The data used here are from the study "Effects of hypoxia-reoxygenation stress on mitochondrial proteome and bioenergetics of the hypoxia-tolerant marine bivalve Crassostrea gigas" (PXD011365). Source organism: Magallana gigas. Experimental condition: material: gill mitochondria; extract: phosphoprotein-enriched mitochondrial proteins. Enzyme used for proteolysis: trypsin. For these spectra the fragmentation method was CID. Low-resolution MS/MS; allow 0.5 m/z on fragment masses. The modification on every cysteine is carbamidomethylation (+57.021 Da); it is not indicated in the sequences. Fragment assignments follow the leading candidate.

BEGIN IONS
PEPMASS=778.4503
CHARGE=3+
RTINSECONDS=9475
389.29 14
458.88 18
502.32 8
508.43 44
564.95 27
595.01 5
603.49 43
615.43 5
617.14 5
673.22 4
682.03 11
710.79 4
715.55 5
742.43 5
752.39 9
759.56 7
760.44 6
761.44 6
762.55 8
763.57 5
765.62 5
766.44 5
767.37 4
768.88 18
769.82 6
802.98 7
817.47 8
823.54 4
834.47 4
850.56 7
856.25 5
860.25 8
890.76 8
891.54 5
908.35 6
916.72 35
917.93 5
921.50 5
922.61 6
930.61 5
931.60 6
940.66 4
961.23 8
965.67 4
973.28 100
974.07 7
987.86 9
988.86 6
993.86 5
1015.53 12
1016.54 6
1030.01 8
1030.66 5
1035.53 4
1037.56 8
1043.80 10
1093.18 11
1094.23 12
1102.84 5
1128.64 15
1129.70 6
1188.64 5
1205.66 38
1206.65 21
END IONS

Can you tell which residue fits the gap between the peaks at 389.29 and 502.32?
The observed gap, 113.03, agrees with the residue mass of leucine or isoleucine (L/I), 113.08.

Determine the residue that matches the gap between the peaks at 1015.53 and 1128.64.
It works out to 113.11, which fits leucine or isoleucine (L/I) (residue mass 113.08).

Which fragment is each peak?
389.29  y(3)
502.32  y(4)
615.43  y(5)
762.55  y(6)
1037.56  y(8)
1205.66  y(10)
603.49  y(10)++
817.47  b(7)
458.88  b(8)++
1015.53  b(9)
508.43  b(9)++
1128.64  b(10)
564.95  b(10)++
860.25  b(15)++
973.28  b(17)++
1030.01  b(18)++
1094.23  b(19)++
916.72  b(16)++ or b(8)
763.57  y(6) iso1
1016.54  b(9) iso1
1129.70  b(10) iso1
1206.65  y(10) iso1

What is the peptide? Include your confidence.
* IHLLDPQVVIPAFQFLLNQK - confident

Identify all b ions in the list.
b7, b8, b9, b10, b15, b17, b18 and b19.

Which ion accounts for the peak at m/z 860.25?
m/z 860.25 is b(15)++: the first 15 residues (IHLLDPQVVIPAFQF), charge 2+.

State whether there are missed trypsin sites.
None present.

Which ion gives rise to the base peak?
Ion: b(17)++. m/z: 973.28. Corresponds to the first 17 residues (IHLLDPQVVIPAFQFLL), charge 2+.